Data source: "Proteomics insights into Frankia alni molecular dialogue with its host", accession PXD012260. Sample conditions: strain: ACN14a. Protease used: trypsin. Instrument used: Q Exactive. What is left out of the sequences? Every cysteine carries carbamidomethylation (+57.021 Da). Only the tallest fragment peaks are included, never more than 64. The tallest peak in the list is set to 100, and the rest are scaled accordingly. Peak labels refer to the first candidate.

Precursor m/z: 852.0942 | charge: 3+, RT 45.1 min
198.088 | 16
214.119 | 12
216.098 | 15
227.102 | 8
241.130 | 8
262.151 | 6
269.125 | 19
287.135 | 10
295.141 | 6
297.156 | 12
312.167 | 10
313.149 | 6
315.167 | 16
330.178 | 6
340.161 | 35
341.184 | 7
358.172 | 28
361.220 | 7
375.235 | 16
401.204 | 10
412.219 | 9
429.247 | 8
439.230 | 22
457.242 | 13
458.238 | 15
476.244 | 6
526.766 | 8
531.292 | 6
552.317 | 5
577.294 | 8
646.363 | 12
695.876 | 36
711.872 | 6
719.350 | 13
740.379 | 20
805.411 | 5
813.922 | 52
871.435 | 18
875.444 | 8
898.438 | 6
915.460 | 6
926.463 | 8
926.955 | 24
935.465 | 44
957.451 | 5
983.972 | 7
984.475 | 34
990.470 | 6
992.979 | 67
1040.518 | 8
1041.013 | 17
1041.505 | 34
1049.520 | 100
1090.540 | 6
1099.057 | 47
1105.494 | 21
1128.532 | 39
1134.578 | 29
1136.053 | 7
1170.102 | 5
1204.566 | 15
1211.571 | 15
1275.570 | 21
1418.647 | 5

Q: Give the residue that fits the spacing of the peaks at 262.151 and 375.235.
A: Difference 113.084, in line with leucine or isoleucine (L/I) (residue mass 113.084).

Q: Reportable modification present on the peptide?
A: No, none.

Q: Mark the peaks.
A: 198.088 (b3-H2O); 216.098 (b3); 262.151 (y2); 269.125 (b4-H2O); 287.135 (b4); 330.178 (a5); 340.161 (b5-H2O); 358.172 (b5); 375.235 (y3); 429.247 (a6); 439.230 (b6-H2O); 457.242 (b6); 458.238 (y8(2+)); 526.766 (y9(2+)); 552.317 (b7-H2O); 646.363 (y5); 711.872 (y13(2+)); 805.411 (y15-NH3(2+)); 813.922 (y15(2+)); 871.435 (y16(2+)); 898.438 (y8-NH3); 915.460 (y8); 926.463 (y17-H2O(2+)); 926.955 (y17-NH3(2+)); 935.465 (y17(2+)); 983.972 (y18-H2O(2+)); 992.979 (y18(2+)); 1040.518 (y19-H2O(2+)); 1041.013 (y19-NH3(2+)); 1049.520 (y19(2+)); 1099.057 (y20(2+)); 1134.578 (y21(2+))

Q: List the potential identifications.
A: GGTAAVLDQDFGSAVIHPGDRDLSR
Confidence in the match: high, 99%
Apparently also in the isolation window: VNTLM(ox)SGPFYTDVSR, charge 2, m/z 851.91; its peaks: 214.119 (b2); 315.167 (b3); 361.220 (y3); 476.244 (y4); 577.294 (y5); 984.475 (y8); 1041.505 (y9); 1128.532 (y10); 1275.570 (y11)